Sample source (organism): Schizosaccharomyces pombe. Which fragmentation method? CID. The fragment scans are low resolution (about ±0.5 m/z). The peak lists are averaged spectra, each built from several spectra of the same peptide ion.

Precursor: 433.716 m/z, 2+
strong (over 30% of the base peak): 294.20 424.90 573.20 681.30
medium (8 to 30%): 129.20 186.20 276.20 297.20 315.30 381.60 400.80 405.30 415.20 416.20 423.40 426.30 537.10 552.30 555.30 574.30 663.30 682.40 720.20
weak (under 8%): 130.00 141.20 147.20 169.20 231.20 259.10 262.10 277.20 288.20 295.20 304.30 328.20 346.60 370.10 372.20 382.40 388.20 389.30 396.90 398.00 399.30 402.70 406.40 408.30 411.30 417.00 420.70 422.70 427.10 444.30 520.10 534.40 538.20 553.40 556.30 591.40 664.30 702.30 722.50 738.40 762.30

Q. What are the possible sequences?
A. GKEEEFK 0.99

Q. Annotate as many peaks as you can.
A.
147.20	y1
294.20	y2
423.40	y3
552.30	y4
681.30	y5
186.20	b2
315.30	b3
444.30	b4
573.20	b5
720.20	b6
129.20	y1-H2O
276.20	y2-H2O
663.30	y5-H2O
169.20	b2-NH3
297.20	b3-H2O
426.30	b4-H2O
555.30	b5-H2O
702.30	b6-H2O
416.20	a4
405.30	y6^2 or y3-H2O
424.90	prec-H2O^2
553.40	y4+i
574.30	b5+i
682.40	y5+i

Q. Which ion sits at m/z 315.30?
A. What appears at m/z 315.30 is b3, namely the first 3 residues (GKE), charge 1+.

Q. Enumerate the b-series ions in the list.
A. b2, b3, b4, b5 and b6.

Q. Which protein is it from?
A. Fumarate hydratase, mitochondrial (fum1, O94552), residues 228 to 234.

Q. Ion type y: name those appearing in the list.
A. y1, y2, y3, y4 and y5.